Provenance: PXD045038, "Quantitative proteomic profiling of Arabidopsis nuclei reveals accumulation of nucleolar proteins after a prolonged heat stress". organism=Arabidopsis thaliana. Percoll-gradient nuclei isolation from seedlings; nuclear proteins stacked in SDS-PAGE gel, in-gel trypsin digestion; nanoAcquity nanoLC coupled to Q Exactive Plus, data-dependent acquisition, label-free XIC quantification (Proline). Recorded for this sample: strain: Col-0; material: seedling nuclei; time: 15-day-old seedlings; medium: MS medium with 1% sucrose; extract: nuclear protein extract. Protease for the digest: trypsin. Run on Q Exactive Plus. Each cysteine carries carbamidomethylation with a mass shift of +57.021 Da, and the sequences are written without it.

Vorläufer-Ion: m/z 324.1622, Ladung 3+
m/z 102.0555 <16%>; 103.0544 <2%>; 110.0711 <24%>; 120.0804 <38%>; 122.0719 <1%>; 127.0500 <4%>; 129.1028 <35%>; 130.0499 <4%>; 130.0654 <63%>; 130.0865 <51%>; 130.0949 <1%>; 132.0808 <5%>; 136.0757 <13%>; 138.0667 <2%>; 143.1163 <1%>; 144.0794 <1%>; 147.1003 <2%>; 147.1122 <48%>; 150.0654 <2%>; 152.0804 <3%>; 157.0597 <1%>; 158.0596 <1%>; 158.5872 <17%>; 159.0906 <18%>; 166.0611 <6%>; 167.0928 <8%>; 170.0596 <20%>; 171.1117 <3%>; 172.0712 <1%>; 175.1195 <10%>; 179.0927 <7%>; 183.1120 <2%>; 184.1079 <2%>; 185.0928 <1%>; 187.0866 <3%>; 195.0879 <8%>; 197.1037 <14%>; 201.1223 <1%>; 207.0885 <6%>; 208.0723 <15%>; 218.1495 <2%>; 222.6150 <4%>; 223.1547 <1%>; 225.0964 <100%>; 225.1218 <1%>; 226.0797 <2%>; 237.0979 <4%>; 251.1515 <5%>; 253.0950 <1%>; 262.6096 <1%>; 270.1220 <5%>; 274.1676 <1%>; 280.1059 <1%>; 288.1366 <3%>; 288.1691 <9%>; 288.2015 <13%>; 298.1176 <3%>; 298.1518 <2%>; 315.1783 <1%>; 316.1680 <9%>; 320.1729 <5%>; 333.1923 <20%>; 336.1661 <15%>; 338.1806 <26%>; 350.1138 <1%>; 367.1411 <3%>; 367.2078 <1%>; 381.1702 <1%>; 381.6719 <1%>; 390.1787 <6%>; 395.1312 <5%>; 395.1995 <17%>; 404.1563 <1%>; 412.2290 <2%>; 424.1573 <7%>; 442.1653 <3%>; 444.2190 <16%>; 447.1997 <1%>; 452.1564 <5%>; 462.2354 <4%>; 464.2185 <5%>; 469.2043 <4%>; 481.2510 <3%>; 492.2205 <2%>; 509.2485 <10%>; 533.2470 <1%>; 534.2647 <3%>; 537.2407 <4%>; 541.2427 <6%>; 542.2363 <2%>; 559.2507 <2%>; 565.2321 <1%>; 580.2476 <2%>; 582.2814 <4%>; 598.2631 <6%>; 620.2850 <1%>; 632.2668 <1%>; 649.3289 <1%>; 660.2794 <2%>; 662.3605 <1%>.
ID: SHLGNEWK (very strong)
Molecular formula: C43H63N13O13
Theoretical neutral mass: 969.4668 Da
Share of listed intensity explained: 56%
Cleavages seen: 6 of 7
Neutral mass: 969.465 Da
Labelled peaks: [(102.0555, "immonium E"), (110.0711, "immonium H"), (129.1028, "y1-H2O"), (130.0865, "y1-NH3"), (143.1163, "internal LG-CO"), (147.1122, "y1"), (158.5872, "y2-NH3++"), (159.0906, "immonium W"), (171.1117, "internal LG"), (172.0712, "internal GN"), (197.1037, "a2"), (207.0885, "b2-H2O"), (222.6150, "y3-H2O++"), (223.1547, "internal HL-CO"), (225.0964, "b2"), (251.1515, "internal HL"), (315.1783, "y2-H2O"), (316.1680, "y2-NH3"), (320.1729, "b3-H2O"), (333.1923, "y2"), (338.1806, "b3"), (367.2078, "a4"), (395.1995, "b4"), (444.2190, "y3-H2O"), (462.2354, "y3"), (481.2510, "a5"), (492.2205, "b5-NH3"), (509.2485, "b5"), (559.2507, "y4-NH3"), (620.2850, "b6-H2O")]